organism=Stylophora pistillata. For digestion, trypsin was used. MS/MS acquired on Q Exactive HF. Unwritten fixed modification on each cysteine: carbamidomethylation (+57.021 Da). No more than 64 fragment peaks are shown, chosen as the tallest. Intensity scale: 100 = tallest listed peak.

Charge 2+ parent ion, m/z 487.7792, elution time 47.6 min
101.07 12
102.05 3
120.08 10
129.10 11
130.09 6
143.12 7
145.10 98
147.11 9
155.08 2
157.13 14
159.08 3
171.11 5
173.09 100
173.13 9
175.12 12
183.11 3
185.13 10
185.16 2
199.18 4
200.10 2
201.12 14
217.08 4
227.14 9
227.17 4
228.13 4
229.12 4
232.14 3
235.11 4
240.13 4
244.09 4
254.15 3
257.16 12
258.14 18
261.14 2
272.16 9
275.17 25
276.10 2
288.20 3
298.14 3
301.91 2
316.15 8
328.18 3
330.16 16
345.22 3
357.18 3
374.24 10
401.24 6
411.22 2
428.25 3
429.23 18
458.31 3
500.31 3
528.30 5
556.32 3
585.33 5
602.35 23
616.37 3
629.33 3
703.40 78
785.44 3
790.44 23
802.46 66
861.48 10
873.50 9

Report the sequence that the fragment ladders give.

Precursor neutral mass is 973.544 Da (m/z 487.7792, charge state 2+).

The y ions, taken from the C-terminus, build up from water plus a proton (19.018):
y1 147.11: +128.09 = K
y2 275.17: +128.06 = Q
y3 374.24: +99.07 = V
y5 602.35: +228.11 = a gap that fits D + L/I, or E + V, or M + P (order open)
y6 703.40: +101.05 = T
y7 802.46: +99.06 = V
y8 873.50: +71.04 = A
Mass difference, last y ion to MH+: 101.05 = T

With a proton (1.007) as the starting point, the b ladder from the N-terminus reads:
b2 173.09: +172.08 = a gap that fits A + T (order open)
b3 272.16: +99.07 = V

Partial sequence: TAVT{228.11}VQK.

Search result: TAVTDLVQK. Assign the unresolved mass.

DL weighs 228.111, for the gap of 228.11.
Whole peptide: calculated 973.544 Da, measured 973.544.

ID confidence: 0.99
Matched peaks:
101.07,imm(Q)
129.10,y_1-H2O
130.09,y_1-NH3
143.12,internal AV-CO
145.10,a_2
147.11,y_1
155.08,b_2-H2O
171.11,internal AV
173.09,b_2
173.13,internal VT-CO
183.11,internal VT-H2O
201.12,internal VT
217.08,internal TD
228.13,internal VQ
229.12,internal DL
254.15,b_3-H2O
257.16,y_2-H2O
258.14,y_2-NH3
272.16,b_3
275.17,y_2
298.14,internal VTD-H2O
316.15,internal VTD
328.18,internal DLV
330.16,internal TDL
374.24,y_3
428.25,y_8-H2O++
429.23,internal VTDL
602.35,y_5
703.40,y_6
785.44,y_7-NH3
802.46,y_7
873.50,y_8